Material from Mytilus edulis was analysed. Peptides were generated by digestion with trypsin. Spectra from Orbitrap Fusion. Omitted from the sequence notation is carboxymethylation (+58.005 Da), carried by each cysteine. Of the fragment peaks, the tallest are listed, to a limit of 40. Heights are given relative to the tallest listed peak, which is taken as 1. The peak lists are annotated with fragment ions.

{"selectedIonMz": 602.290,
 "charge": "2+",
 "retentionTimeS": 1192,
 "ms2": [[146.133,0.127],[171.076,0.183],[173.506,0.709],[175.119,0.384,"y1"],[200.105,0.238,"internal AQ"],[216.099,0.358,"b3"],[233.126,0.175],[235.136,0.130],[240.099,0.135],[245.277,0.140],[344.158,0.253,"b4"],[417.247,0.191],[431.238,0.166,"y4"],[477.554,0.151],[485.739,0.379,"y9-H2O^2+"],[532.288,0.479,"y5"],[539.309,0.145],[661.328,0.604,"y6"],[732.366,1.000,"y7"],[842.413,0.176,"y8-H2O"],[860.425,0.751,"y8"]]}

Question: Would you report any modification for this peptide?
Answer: Modifications to report: none.

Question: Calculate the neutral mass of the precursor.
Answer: That works out to 1202.565 Da: (m/z − 1.00728) × 2.

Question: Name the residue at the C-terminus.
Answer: R, arginine.

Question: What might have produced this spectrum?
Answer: SGAQQAETAANR, probability 99%

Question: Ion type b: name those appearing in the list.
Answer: b3 and b4.

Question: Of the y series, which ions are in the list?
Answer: y1, y4, y5, y6, y7 and y8.

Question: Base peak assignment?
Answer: At m/z 732.366: y7, corresponding to the last 7 residues (AETAANR), charge 1+.